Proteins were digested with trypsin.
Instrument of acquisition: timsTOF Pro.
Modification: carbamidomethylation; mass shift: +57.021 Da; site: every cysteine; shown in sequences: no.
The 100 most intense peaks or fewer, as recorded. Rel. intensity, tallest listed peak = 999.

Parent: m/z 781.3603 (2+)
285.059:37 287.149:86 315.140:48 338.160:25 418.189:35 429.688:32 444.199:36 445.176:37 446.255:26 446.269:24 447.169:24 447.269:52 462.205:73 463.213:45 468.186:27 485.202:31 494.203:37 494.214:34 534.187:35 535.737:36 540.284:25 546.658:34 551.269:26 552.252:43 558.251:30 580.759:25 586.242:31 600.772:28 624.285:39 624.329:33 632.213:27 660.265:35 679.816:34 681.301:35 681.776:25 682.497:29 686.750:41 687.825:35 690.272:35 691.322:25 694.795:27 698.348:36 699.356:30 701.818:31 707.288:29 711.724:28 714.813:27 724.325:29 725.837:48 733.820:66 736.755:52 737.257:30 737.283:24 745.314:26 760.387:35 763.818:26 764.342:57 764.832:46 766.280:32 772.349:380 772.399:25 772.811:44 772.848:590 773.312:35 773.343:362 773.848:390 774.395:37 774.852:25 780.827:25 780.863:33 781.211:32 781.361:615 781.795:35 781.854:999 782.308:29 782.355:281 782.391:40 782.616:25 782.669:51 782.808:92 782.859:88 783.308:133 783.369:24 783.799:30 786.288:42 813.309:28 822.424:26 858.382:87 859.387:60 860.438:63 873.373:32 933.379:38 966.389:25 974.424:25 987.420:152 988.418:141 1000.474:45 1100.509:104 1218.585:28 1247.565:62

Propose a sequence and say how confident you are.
{"QWFIECHDLTGR": "very strong"}

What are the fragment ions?
- a2, 287.149
- b2, 315.140
- y7^2+, 429.688
- b3-18, 444.199
- b3-17, 445.176
- y4, 446.269
- b3, 462.205
- y8-18^2+, 485.202
- y8^2+, 494.214
- y10^2+, 624.285
- y6, 698.348
- y6 isotope, 699.356
- precursor-18^2+, 772.349
- precursor-17^2+, 772.848
- precursor-17^2+ isotope, 773.343
- precursor-17^2+ 2nd isotope, 773.848
- y7, 858.382
- y7 isotope, 859.387
- y8, 987.420
- y8 isotope, 988.418
- y9, 1100.509
- y10, 1247.565

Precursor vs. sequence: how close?
Error -5.3 ppm vs. calculated m/z 781.3644.